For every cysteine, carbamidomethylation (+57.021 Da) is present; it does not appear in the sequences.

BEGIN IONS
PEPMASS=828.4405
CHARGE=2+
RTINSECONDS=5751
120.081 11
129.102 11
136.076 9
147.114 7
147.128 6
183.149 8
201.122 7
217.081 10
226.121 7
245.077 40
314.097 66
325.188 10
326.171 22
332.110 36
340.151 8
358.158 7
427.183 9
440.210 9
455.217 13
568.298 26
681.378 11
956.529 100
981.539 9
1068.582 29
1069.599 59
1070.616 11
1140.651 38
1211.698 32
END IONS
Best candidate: DESIAALPIDELIEK
P(correct): 0.99
Modifications: none; Calculated mass: 1654.8665 Da; Intensity explained: 80%; Bond coverage: 7 of 14; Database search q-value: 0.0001; Order not fixed by the main ion series: D1-E2, P8-E14
Peak identities:
y1: 147.114
y8: 956.529
y9: 1069.599
y10: 1140.651
y11: 1211.698
b2: 245.077
b3: 332.110
y1-H2O: 129.102
b3-H2O: 314.097
b4-H2O: 427.183
a2: 217.081
int SI: 201.122
int PID: 326.171
int IDE-H2O: 340.151
int IDE: 358.158
int PIDEL: 568.298
int PIDELI: 681.378

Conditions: The sample is from Solanum lycopersicum. The sample: strain: Micro-Tom; material: stamens from 10 mm floral buds. Enzymatic digestion was performed using trypsin. The data come from Q Exactive.